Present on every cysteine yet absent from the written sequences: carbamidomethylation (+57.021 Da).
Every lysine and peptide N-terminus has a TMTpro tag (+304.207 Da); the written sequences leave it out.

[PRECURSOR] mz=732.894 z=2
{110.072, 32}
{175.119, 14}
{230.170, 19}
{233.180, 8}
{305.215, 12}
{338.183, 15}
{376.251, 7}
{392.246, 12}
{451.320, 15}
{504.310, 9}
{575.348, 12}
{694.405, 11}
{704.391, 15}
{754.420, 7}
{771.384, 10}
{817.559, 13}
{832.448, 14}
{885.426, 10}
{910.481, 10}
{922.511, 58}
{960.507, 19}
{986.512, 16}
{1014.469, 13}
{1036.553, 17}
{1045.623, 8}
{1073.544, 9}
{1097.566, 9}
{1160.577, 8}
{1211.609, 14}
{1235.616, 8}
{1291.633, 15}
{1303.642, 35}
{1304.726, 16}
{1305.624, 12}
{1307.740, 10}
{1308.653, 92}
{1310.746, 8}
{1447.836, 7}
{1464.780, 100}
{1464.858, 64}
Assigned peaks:
y(1): 451.320
y(3): 694.405
y(5): 910.481
y(6): 1073.544
b(1): 392.246
b(4): 771.384
b(5): 885.426
b(6): 1014.469
p: 1464.780
tag ion: 305.215
Putative peptide: SYSENEK
Certainty: 0.90
Modified residues: only the fixed ones | Share of listed intensity explained: 26% | Cleavages seen: 5 of 6 | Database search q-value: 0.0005 | Protein match: CDKN2AIP N-terminal-like protein isoform X1 (CDKN2AIPNL, A0A9F2N608) | Residues: 20-26 | Observed mass: 1463.773 Da | Order not shown by the fragments: S3-E4

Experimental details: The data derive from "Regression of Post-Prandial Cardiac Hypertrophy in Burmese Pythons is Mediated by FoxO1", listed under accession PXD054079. Source organism: Python bivittatus. The sample: material: heart ventricle tissue; mixed: pooled feeding timepoints (TMT multiplex). Proteins were subjected to digestion with trypsin. Acquired on Q Exactive HF-X. These are deconvoluted peaks, so an ion of higher charge, the precursor included, can appear at its 1+ m/z.